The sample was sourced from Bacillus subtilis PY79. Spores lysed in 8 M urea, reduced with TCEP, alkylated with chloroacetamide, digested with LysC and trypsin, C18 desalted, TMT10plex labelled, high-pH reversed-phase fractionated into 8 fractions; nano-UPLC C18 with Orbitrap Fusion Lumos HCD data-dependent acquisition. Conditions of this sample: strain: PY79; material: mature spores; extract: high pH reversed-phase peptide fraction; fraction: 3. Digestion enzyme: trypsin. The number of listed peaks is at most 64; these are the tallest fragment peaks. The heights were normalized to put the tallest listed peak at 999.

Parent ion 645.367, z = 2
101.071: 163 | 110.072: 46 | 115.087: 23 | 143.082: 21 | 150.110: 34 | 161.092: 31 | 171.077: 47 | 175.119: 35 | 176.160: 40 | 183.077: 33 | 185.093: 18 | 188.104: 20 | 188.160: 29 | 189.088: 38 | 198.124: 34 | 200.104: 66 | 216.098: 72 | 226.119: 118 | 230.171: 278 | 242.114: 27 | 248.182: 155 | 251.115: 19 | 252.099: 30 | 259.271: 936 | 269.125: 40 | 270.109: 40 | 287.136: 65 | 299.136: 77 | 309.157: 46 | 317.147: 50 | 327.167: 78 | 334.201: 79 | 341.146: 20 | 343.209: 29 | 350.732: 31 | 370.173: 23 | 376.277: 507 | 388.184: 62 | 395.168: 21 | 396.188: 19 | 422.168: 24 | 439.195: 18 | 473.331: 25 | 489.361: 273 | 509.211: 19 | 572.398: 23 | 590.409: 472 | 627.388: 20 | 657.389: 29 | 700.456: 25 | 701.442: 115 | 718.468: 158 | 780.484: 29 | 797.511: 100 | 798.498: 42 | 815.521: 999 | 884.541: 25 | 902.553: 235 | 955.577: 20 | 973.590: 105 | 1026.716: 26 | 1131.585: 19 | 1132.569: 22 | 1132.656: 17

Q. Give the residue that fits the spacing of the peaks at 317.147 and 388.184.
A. The gap is 71.037, which matches alanine (A), residue mass 71.037.

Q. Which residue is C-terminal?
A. Lysine, written K.

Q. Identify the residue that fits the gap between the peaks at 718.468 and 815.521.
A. The separation is 97.053, consistent with proline (P) at residue mass 97.053.

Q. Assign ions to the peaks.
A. {"y1": 376.28, "y2": 489.36, "y3": 590.41, "y4": 718.47, "y5": 815.52, "y6": 902.55, "y7": 973.59, "b2": 189.09, "b3": 317.15, "b4": 388.18, "y3-H2O": 572.40, "y4-H2O": 700.46, "y4-NH3": 701.44, "y5-H2O": 797.51, "y5-NH3": 798.50, "y6-H2O": 884.54, "y7-H2O": 955.58, "b2-H2O": 171.08, "b3-H2O": 299.14, "b4-H2O": 370.17, "a2": 161.09, "SP internal": 185.09, "SQ-CO internal": 188.10, "PQ-CO internal": 198.12, "QA internal": 200.10, "SQ internal": 216.10, "PQ internal": 226.12, "SQA-H2O internal": 269.13, "SQA internal": 287.14, "PQT-H2O internal": 309.16, "PQT internal": 327.17, "imm. Q": 101.07, "whole tag": 230.17}

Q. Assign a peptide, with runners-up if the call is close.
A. TSQASPQTIK[TMT6plex]
Assignment confidence: 0.99

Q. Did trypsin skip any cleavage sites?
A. None were missed.

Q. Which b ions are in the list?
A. b2, b3 and b4.